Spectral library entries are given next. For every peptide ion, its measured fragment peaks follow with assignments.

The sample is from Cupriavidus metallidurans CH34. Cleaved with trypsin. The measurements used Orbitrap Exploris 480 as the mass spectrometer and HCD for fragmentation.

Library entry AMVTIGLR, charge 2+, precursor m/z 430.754
> 101.070 : 7
> 104.053 : 9 <immonium M>
> 110.071 : 11
> 115.086 : 5
> 120.081 : 34
> 127.086 : 100
> 129.102 : 11
> 130.065 : 5
> 130.086 : 6
> 136.076 : 6
> 143.118 : 10 <int IG-CO>
> 157.134 : 7
> 158.093 : 9 <y1-NH3+>
> 159.092 : 6
> 171.113 : 5 <int IG>
> 173.129 : 9 <int VT-CO>
> 175.090 : 92 <a2+>
> 175.119 : 39 <y1+>
> 195.089 : 5
> 201.123 : 10 <int VT>
> 203.085 : 56 <b2+>
> 203.121 : 12
> 218.347 : 4
> 239.114 : 5
> 272.162 : 5 <int TIG>
> 292.104 : 4
> 320.671 : 4
> 328.198 : 14 <y3-NH3+>
> 345.224 : 24 <y3+>
> 441.283 : 8 <y4-NH3+>
> 458.307 : 35 <y4+>
> 481.391 : 5
> 546.281 : 5
> 559.355 : 83 <y5+>
> 569.334 : 5
> 645.361 : 6
> 658.425 : 87 <y6+>
> 853.458 : 7
Probability correct: 99%

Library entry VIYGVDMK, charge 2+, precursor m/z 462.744
> 101.071 : 4
> 102.055 : 6
> 104.053 : 11 <immonium M>
> 110.071 : 25
> 112.087 : 4
> 113.071 : 3
> 115.087 : 5
> 120.081 : 40
> 128.107 : 5
> 129.102 : 23 <y1-H2O+>
> 130.086 : 9 <y1-NH3+>
> 131.081 : 5
> 136.076 : 33 <immonium Y>
> 141.066 : 4
> 143.117 : 5
> 147.113 : 21 <y1+>
> 155.081 : 4
> 158.092 : 6
> 159.076 : 5
> 169.133 : 15
> 173.092 : 4
> 173.128 : 6
> 175.119 : 27
> 185.165 : 100 <a2+>
> 187.071 : 4
> 191.118 : 8
> 197.128 : 7
> 199.181 : 16
> 201.123 : 6
> 209.102 : 4
> 213.160 : 19 <b2+>
> 221.091 : 9
> 227.175 : 7
> 232.141 : 9
> 235.119 : 9
> 239.113 : 3
> 259.140 : 4
> 272.124 : 10 <int GVD>
> 276.166 : 39
> 278.153 : 29 <y2+>
> 289.133 : 5
> 346.156 : 5
> 350.135 : 6
> 363.183 : 4
> 384.224 : 5
> 393.181 : 16 <y3+>
> 435.185 : 14 <int YGVD>
> 445.225 : 8
> 471.266 : 5
> 490.230 : 7
> 492.246 : 4 <y4+>
> 510.266 : 17
> 512.251 : 3
> 519.731 : 11
> 549.269 : 17 <y5+>
> 559.750 : 3
> 568.257 : 4
> 609.340 : 9
> 706.391 : 12
> 712.333 : 44 <y6+>
> 714.325 : 8
> 825.412 : 6 <y7+>
> 830.355 : 8
> 901.394 : 16
Probability correct: 99%